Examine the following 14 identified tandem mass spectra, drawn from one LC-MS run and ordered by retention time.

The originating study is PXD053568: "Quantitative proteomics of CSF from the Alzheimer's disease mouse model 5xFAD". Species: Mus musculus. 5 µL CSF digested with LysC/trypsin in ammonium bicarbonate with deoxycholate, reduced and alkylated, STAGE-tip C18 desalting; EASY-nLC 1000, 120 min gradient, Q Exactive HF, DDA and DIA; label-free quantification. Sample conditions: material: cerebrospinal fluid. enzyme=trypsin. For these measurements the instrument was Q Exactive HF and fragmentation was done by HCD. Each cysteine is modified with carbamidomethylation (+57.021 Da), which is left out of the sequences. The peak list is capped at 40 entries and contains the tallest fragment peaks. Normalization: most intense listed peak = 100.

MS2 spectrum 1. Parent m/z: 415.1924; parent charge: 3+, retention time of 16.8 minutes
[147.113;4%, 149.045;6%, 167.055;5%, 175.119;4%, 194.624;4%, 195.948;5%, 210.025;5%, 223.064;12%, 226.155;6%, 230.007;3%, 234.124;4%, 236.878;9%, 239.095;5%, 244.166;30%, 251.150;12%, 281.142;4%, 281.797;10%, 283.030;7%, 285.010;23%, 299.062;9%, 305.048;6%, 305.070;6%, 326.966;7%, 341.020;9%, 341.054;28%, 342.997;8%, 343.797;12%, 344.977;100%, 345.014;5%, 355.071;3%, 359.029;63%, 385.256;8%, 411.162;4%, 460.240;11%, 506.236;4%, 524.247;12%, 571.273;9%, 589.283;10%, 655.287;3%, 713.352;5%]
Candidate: LHSGEMESEPK
Estimated probability: 99%
Explained peaks: 147.11 (y1); 226.16 (y2-H2O); 244.17 (y2); 251.15 (b2); 460.24 (y4); 506.24 (b5-H2O); 524.25 (b5); 571.27 (y5-H2O); 589.28 (y5); 655.29 (b6)

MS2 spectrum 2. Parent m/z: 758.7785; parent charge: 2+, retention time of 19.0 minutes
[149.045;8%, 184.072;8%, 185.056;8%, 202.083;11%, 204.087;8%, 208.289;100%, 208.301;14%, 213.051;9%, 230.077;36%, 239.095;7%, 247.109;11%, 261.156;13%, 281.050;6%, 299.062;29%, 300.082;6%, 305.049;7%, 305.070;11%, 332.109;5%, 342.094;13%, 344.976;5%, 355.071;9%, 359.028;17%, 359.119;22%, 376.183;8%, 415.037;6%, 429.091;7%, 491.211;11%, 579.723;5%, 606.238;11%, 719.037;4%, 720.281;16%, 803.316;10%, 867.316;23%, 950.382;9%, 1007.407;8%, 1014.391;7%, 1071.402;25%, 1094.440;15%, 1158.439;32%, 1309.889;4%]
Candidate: NDESGFM(ox)NDDDNK
Estimated probability: 99%
Explained peaks: 202.08 (a2); 213.05 (b2-NH3); 230.08 (b2); 261.16 (y2); 332.11 (int DES); 342.09 (b3-NH3); 359.12 (b3); 376.18 (y3); 491.21 (y4); 579.72 (y10²⁺); 606.24 (y5); 720.28 (y6); 803.32 (y7-CH4SO); 867.32 (y7); 950.38 (y8-CH4SO); 1007.41 (y9-CH4SO); 1014.39 (y8); 1071.40 (y9); 1094.44 (y10-CH4SO); 1158.44 (y10)

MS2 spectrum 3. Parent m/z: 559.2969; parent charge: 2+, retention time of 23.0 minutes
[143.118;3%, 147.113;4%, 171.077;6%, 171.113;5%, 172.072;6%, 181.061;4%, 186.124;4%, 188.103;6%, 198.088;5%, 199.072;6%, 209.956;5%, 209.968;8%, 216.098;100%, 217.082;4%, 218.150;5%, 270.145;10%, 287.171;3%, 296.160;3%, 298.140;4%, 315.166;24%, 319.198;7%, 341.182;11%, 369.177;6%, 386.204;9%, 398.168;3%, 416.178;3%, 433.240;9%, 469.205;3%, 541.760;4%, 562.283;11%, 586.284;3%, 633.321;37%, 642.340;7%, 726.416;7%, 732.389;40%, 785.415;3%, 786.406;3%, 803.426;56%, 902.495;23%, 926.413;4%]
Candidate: TNVAVAENTAK
Estimated probability: 99%
Explained peaks: 143.12 (int VA-CO); 147.11 (y1); 171.11 (int VA); 188.10 (a2); 198.09 (b2-H2O); 199.07 (b2-NH3); 216.10 (b2); 218.15 (y2); 287.17 (a3); 298.14 (b3-NH3); 315.17 (b3); 319.20 (y3); 369.18 (b4-NH3); 386.20 (b4); 416.18 (int AENT); 433.24 (y4); 562.28 (y5); 633.32 (y6); 732.39 (y7); 785.42 (y8-H2O); 786.41 (y8-NH3); 803.43 (y8); 902.50 (y9)

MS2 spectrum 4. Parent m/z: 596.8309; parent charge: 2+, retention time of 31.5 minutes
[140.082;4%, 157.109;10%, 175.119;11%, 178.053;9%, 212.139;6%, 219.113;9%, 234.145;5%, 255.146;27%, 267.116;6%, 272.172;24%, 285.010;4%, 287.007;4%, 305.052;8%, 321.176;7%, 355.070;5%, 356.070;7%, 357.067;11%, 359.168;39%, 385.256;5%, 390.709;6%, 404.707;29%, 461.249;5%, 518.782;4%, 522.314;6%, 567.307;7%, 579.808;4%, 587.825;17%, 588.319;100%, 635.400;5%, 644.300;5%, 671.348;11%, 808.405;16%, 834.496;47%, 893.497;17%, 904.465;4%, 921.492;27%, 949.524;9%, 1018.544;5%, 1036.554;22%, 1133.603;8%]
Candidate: RSDAQIHIPR
Estimated probability: 99%
Explained peaks: 157.11 (y1-H2O); 175.12 (y1); 255.15 (y2-NH3); 272.17 (y2); 359.17 (b3); 385.26 (y3); 404.71 (b7²⁺); 461.25 (b8²⁺); 518.78 (y9²⁺); 522.31 (y4); 587.83 (parent-H2O²⁺); 588.32 (parent-NH3²⁺); 635.40 (y5); 671.35 (b6); 808.41 (b7); 834.50 (y7); 893.50 (a8); 904.47 (b8-NH3); 921.49 (b8); 949.52 (y8); 1018.54 (b9); 1036.55 (y9)

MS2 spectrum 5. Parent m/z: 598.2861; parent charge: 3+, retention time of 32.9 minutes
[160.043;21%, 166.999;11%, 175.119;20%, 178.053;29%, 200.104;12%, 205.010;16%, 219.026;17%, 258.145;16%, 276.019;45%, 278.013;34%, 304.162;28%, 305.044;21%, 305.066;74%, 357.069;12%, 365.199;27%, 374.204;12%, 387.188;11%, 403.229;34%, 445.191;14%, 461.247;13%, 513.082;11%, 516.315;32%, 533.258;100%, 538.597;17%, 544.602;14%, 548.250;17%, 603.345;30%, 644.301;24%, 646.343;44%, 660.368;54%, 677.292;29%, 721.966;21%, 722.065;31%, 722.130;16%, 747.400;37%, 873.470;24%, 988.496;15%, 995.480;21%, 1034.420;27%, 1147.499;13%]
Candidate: KGSGM(ox)AEQDGGLIGAEEK
Estimated probability: 90%
Explained peaks: 258.15 (y2-H2O); 387.19 (y3-H2O); 533.26 (y5); 548.25 (b6); 646.34 (y6); 677.29 (b7); 873.47 (y9); 988.50 (y10); 1034.42 (b11); 1147.50 (b12)

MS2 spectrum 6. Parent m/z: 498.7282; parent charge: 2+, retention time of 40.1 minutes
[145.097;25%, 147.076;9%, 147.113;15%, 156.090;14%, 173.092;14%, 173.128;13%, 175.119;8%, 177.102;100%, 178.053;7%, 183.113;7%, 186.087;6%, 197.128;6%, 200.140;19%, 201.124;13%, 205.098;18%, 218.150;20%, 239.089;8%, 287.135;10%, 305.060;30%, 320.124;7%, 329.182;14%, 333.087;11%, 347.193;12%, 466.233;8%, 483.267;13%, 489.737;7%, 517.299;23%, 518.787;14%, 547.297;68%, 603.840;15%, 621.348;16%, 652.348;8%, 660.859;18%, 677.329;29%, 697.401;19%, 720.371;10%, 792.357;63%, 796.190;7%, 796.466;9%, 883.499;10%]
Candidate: GFDCGLEAK
Estimated probability: 99%
Explained peaks: 147.11 (y1); 177.10 (a2); 200.14 (y2-H2O); 201.12 (y2-NH3); 205.10 (b2); 218.15 (y2); 320.12 (b3); 329.18 (y3-H2O); 333.09 (int DCG); 347.19 (y3); 517.30 (y5); 677.33 (y6); 792.36 (y7)

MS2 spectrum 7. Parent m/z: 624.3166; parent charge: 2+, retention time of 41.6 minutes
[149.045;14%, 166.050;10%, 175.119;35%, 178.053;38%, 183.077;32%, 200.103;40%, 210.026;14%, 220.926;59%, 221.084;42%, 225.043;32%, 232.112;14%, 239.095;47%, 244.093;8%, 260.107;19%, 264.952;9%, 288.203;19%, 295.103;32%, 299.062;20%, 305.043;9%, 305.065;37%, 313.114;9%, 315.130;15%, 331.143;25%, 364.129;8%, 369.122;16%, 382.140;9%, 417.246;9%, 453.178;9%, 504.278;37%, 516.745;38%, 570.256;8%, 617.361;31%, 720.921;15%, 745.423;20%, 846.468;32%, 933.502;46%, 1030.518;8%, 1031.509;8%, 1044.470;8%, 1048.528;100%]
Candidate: AQDSTQLSELR
Estimated probability: 99%
Explained peaks: 175.12 (y1); 183.08 (b2-NH3); 200.10 (b2); 244.09 (int QD); 288.20 (y2); 315.13 (b3); 417.25 (y3); 504.28 (y4); 617.36 (y5); 745.42 (y6); 846.47 (y7); 933.50 (y8); 1030.52 (y9-H2O); 1031.51 (y9-NH3); 1048.53 (y9)

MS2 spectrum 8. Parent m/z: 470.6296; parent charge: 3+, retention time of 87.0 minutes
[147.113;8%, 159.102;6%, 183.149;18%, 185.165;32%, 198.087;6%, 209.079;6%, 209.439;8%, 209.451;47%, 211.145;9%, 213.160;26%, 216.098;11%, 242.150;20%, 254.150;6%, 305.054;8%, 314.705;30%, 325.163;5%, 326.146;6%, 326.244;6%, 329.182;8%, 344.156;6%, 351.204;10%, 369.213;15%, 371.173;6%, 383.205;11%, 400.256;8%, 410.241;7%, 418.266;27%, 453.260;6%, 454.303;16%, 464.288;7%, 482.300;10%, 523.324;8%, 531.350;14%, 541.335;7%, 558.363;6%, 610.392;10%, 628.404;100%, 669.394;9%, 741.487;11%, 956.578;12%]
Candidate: VIIQSQLPIGTLK
Estimated probability: 99%
Explained peaks: 147.11 (y1); 183.15 (int LP-CO); 185.17 (a2); 198.09 (int QS-H2O); 211.15 (int LP); 213.16 (b2); 216.10 (int QS); 242.15 (int IQ); 314.71 (y6²⁺); 326.15 (int QSQ-H2O); 326.24 (b3); 329.18 (int IQS); 344.16 (int QSQ); 369.21 (int PIGT); 400.26 (y4-H2O); 418.27 (y4); 454.30 (b4); 482.30 (int PIGTL); 523.32 (b5-H2O); 531.35 (y5); 541.34 (b5); 610.39 (y6-H2O); 628.40 (y6); 669.39 (b6); 741.49 (y7); 956.58 (y9)

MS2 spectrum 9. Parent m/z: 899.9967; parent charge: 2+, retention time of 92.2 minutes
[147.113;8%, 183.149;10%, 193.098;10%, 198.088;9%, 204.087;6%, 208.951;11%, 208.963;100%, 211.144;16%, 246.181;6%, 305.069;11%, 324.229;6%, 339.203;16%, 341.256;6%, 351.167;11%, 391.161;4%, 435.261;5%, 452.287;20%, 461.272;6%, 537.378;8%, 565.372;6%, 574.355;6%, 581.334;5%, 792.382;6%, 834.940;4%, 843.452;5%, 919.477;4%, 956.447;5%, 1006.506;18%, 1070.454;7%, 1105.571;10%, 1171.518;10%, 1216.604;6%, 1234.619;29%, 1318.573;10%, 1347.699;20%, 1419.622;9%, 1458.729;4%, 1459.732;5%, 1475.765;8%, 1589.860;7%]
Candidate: LPLQIEVSDTELSQVK
Estimated probability: 99%
Explained peaks: 147.11 (y1); 183.15 (a2); 211.14 (b2); 246.18 (y2); 324.23 (b3); 339.20 (int PLQ); 435.26 (b4-NH3); 452.29 (b4); 461.27 (y4); 537.38 (a5); 565.37 (b5); 574.36 (y5); 581.33 (int PLQIE); 834.94 (y15-NH3²⁺); 843.45 (y15²⁺); 919.48 (y8); 1006.51 (y9); 1105.57 (y10); 1216.60 (y11-H2O); 1234.62 (y11); 1347.70 (y12); 1458.73 (y13-NH3); 1459.73 (y13-NH3 iso1); 1475.77 (y13)

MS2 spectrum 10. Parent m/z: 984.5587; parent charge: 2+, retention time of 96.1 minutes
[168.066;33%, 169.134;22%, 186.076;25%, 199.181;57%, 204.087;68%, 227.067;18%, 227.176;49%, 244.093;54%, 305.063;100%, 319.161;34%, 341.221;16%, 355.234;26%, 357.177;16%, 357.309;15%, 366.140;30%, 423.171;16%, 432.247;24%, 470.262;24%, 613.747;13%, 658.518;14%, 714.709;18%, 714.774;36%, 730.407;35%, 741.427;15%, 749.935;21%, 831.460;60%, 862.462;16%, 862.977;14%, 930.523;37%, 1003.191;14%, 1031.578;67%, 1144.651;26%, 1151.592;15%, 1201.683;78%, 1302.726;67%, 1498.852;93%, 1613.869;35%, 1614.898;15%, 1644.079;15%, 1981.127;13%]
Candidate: LIQDPVTGITVTGQIIGDK
Estimated probability: 99%
Explained peaks: 199.18 (a2); 227.18 (b2); 244.09 (int QD); 319.16 (y3); 355.23 (b3); 357.18 (int IQD); 432.25 (y4); 470.26 (b4); 730.41 (y7); 741.43 (y15-NH3²⁺); 749.94 (y15²⁺); 831.46 (y8); 862.46 (y17-H2O²⁺); 930.52 (y9); 1031.58 (y10); 1144.65 (y11); 1201.68 (y12); 1302.73 (y13); 1498.85 (y15); 1613.87 (y16)

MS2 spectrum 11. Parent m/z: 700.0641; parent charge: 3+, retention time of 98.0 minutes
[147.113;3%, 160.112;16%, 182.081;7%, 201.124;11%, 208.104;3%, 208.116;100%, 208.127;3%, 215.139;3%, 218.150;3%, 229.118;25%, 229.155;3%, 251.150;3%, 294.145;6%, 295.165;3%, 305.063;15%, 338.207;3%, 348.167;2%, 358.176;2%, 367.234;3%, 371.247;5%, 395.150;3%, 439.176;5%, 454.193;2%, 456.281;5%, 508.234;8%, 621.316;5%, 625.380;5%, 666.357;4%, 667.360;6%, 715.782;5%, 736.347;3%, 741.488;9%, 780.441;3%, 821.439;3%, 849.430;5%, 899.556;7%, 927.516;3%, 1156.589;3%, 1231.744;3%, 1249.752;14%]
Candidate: VELPCHLPPGVGTPSLLIAK
Estimated probability: 90%
Explained peaks: 147.11 (y1); 201.12 (a2); 218.15 (y2); 229.12 (b2); 371.25 (y7²⁺); 395.15 (int PCH); 508.23 (int LPCH); 625.38 (y13²⁺); 736.35 (b6); 741.49 (y7); 821.44 (a7); 849.43 (b7); 899.56 (y9); 1231.74 (y13-H2O); 1249.75 (y13)

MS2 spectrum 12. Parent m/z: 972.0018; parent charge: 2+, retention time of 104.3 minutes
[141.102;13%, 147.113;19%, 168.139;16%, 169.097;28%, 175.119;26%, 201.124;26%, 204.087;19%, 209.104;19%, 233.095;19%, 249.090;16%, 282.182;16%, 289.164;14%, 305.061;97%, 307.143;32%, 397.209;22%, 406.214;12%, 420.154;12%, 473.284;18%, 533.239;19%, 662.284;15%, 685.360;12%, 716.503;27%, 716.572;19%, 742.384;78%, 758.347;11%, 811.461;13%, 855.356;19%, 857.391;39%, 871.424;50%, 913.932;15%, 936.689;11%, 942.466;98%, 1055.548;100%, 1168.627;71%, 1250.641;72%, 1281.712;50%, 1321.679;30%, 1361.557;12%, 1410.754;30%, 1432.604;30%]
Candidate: M(ox)TGNLELLLAEGPDLAGGR
Estimated probability: 99%
Explained peaks: 175.12 (y1); 249.09 (b2); 289.16 (y3); 397.21 (int PDLA); 420.15 (b4); 473.28 (y5); 533.24 (b5); 662.28 (b6); 685.36 (y7); 742.38 (y8); 758.35 (b7-NH3); 871.42 (y9); 942.47 (y10); 1055.55 (y11); 1168.63 (y12); 1281.71 (y13); 1410.75 (y14)

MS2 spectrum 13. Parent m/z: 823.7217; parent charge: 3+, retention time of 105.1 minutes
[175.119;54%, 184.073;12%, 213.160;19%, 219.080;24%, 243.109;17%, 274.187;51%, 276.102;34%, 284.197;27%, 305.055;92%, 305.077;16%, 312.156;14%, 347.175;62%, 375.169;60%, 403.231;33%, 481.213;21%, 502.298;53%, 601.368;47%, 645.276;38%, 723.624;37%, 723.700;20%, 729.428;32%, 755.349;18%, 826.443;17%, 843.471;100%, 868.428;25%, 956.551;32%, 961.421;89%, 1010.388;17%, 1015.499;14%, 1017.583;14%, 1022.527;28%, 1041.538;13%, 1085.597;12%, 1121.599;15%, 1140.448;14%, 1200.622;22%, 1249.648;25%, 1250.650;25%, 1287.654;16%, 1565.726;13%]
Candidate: AM(ox)GVPMMGLDYSDEINQVVEVR
Estimated probability: 99%
Explained peaks: 175.12 (y1); 219.08 (b2); 243.11 (int NQ); 274.19 (y2); 276.10 (b3); 347.18 (a4); 375.17 (b4); 403.23 (y3); 502.30 (y4); 601.37 (y5); 645.28 (int PMMGLD); 729.43 (y6); 826.44 (y7-NH3); 843.47 (y7); 868.43 (y15²⁺); 956.55 (y8); 1085.60 (y9); 1200.62 (y10); 1287.65 (y11)

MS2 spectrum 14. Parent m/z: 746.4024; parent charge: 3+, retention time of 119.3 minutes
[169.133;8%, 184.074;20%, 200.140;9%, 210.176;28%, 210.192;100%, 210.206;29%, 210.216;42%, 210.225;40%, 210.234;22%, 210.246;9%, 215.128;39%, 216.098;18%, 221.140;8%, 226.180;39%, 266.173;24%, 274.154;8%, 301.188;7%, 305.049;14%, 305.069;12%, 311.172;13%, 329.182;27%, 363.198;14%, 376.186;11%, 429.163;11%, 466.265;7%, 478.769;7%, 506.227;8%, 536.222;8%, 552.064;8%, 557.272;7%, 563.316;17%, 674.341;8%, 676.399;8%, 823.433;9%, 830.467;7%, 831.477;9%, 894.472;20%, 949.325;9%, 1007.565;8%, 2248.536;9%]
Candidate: NTLISPVSISM(ox)ALAM(ox)LSLSTR
Estimated probability: 90%
Explained peaks: 216.10 (b2); 301.19 (a3); 311.17 (b3-H2O); 329.18 (b3); 363.20 (y3); 563.32 (y5); 676.40 (y6); 823.43 (y7); 894.47 (y8); 1007.57 (y9)